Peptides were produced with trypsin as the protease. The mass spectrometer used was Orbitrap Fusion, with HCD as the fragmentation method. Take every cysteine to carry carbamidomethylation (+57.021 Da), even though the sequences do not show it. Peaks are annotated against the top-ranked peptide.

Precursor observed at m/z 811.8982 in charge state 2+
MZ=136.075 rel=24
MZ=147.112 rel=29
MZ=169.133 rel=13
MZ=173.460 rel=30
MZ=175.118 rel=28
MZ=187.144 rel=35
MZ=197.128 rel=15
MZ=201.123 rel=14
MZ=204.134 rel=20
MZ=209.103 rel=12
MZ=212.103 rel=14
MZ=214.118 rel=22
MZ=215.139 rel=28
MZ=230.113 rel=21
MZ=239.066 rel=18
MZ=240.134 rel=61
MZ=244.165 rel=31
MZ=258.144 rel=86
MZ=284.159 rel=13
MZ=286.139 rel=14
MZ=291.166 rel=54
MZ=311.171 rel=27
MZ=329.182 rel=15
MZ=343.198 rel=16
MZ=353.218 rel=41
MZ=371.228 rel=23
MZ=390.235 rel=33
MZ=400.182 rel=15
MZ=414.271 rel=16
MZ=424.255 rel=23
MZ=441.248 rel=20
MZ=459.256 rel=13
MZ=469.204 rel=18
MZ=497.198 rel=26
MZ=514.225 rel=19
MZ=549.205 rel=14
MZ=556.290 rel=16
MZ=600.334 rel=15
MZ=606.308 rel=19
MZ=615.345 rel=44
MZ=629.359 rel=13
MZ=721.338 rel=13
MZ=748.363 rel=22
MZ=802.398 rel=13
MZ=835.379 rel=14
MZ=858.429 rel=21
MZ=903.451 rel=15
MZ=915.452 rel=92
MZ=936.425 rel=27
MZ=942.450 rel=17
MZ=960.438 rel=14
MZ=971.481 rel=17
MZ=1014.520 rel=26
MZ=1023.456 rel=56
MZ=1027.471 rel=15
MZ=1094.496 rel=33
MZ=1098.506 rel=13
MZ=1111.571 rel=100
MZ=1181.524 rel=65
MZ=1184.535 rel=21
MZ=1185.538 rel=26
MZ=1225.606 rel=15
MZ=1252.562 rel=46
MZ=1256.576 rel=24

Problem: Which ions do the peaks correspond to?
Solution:
147.112	y1
204.134	y2
291.166	y3
390.235	y4
606.308	y6
721.338	y7
835.379	y8
936.425	y9
1023.456	y10
1094.496	y11
1181.524	y12
1252.562	y13
258.144	b3
371.228	b4
600.334	b7
240.134	b3-H2O
353.218	b4-H2O
424.255	b5-H2O
212.103	int ASA-H2O
230.113	int ASA
343.198	int LASA

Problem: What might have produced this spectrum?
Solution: GVTLASASTNDSEVSGK
Assignment confidence: 99%

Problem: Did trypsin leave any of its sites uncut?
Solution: Missed cleavages: none.

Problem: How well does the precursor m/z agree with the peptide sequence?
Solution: The m/z calculates to 811.8970, so the error is +1.4 ppm.